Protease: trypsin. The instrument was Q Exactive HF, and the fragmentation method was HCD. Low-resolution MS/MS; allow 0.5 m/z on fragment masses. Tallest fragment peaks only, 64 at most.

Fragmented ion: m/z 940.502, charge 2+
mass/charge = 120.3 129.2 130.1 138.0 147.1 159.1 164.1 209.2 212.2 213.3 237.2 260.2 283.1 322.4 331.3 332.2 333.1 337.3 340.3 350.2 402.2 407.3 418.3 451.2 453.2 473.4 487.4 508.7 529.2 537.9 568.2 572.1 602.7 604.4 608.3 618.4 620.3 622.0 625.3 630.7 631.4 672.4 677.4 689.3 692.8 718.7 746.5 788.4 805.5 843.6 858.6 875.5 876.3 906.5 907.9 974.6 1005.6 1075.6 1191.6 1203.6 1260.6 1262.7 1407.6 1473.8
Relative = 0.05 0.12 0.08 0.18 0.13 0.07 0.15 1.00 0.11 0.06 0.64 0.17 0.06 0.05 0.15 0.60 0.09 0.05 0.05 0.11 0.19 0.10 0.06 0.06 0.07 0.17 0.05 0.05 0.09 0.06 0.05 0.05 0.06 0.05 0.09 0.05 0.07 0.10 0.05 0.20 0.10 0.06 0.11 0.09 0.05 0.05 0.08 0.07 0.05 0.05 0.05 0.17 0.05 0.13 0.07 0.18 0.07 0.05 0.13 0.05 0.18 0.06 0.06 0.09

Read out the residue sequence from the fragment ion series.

For precursor m/z 940.502 and charge 2+: neutral mass 1878.989 Da.

y series read C-terminus first; origin at water plus a proton (19.018):
y1 147.1: +128.1 = K/Q
y2 260.2: +113.1 = L/I
y3 331.3: +71.1 = A
y4 402.2: +70.9 = A
y5 473.4: +71.2 = A
y6 620.3: +146.9 = F
y7 677.4: +57.1 = G
y8 805.5: +128.1 = K/Q
y9 906.5: +101.0 = T
y10 1005.6: +99.1 = V
y 1191.6: +186.0 = a gap (could be W, or A + D, or E + G, or S + V, in either order)
y 1262.7: +71.1 = A
y 1473.8: +211.1 = a gap (could be N + P, in either order)
Mass difference, last y ion to MH+: 406.2 = a gap of unknown composition

b ions read from the N-terminal end; the starting point is a proton (1.007):
b2 237.2: +236.2 = a gap (could be H + V, in either order)
b3 350.2: +113.0 = L/I
b4 407.3: +57.1 = G
b6 618.4: +211.1 = a gap (could be N + P, in either order)
b7 689.3: +70.9 = A
b8 746.5: +57.2 = G
b9 875.5: +129.0 = E
b10 974.6: +99.1 = V
b11 1075.6: +101.0 = T
b12 1203.6: +128.0 = K/Q
b13 1260.6: +57.0 = G
b14 1407.6: +147.0 = F

These steps get as far as [236.2 Da]LG[211.1 Da]AGEVT(K/Q)GFAAAL(K/Q), leaving the gaps open. Read L as L or I.

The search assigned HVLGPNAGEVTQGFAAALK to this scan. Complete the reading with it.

236.2 Da is HV, whose residues add up to 236.127.
211.1 Da is PN, whose residues add up to 211.096.
Calculated mass 1878.995 Da; observed 1878.989 Da.

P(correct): 99%
Identified fragments:
147.1 → y1
209.2 → a2
237.2 → b2
260.2 → y2
331.3 → y3
332.2 → b3-H2O
350.2 → b3
402.2 → y4
407.3 → b4
473.4 → y5
618.4 → b6
620.3 → y6
630.7 → b13^2
672.4 → b7-NH3
677.4 → y7
689.3 → b7
746.5 → b8
788.4 → y8-NH3
805.5 → y8
875.5 → b9
876.3 → b9+i
906.5 → y9
974.6 → b10
1005.6 → y10
1075.6 → b11
1191.6 → y12
1203.6 → b12
1260.6 → b13
1262.7 → y13
1407.6 → b14
1473.8 → y15